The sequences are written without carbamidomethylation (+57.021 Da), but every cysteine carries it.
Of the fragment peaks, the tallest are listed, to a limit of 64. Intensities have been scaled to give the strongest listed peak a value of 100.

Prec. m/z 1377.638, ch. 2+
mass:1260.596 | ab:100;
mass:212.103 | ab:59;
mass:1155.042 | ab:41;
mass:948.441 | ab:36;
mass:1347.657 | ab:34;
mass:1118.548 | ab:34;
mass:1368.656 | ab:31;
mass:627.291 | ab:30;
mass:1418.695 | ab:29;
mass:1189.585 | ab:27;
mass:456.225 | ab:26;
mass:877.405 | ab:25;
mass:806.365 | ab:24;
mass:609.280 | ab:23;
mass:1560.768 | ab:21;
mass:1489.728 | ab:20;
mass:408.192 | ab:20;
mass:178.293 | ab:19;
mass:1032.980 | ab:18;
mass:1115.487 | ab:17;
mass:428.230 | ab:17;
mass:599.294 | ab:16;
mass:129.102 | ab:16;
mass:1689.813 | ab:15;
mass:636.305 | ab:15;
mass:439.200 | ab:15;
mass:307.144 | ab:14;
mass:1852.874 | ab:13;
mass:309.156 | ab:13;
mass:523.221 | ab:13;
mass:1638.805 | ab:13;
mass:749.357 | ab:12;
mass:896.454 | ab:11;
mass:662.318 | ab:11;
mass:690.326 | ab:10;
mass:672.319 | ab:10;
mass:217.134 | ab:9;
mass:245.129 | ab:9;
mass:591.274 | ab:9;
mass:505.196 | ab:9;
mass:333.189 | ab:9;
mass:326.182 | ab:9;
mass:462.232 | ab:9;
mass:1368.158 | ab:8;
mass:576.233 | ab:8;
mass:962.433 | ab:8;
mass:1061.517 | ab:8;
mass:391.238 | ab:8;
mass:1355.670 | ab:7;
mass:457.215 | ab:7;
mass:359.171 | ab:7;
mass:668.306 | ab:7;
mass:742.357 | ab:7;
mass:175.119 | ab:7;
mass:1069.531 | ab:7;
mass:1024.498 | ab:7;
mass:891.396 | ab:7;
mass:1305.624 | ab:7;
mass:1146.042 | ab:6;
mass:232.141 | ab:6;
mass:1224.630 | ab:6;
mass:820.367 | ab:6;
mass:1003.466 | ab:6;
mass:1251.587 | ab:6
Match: SFPNPFPDYEAAASAAGLAAGSAEETGR - confident
PTMs: none; Calculated monoisotopic mass: 2753.2569 Da; Explained intensity: 56%; Bond coverage: 20 of 27; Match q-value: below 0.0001; Source protein: LanC-like protein 2 (Lancl2, Q9JJK2); Residues: 22-49; Organism: Mus musculus
Interpreted peaks: 175.119 -> y1, 212.103 -> internal PN, 217.134 -> internal FP-CO, 232.141 -> y2, 245.129 -> internal FP, 309.156 -> internal PNP, 333.189 -> y3, 359.171 -> internal FPN, 456.225 -> internal FPNP, 462.232 -> y4, 505.196 -> internal PDYE, 523.221 -> internal FPDY, 576.233 -> internal PDYEA, 591.274 -> y5, 662.318 -> y6, 668.306 -> internal PNPFPD, 672.319 -> b6-H2O, 690.326 -> b6, 806.365 -> y8, 877.405 -> y9, 948.441 -> y10, 1032.980 -> y22^2+, 1061.517 -> y11, 1118.548 -> y12, 1146.042 -> y24-H2O^2+, 1155.042 -> y24^2+, 1189.585 -> y13, 1251.587 -> y26-H2O^2+, 1347.657 -> y15, 1418.695 -> y16, 1489.728 -> y17, 1560.768 -> y18, 1689.813 -> y19, 1852.874 -> y20

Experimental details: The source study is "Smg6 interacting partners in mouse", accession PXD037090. The biological source of the sample is Mus musculus. Sample details: material: chromatoid body from testis; genotype: control (Smg6 floxed, Ngn3-Cre negative); extract: DDX4 immunoprecipitation (chromatoid body isolation). The sample was digested using trypsin. Recorded with HCD fragmentation (instrument: LTQ Orbitrap Elite).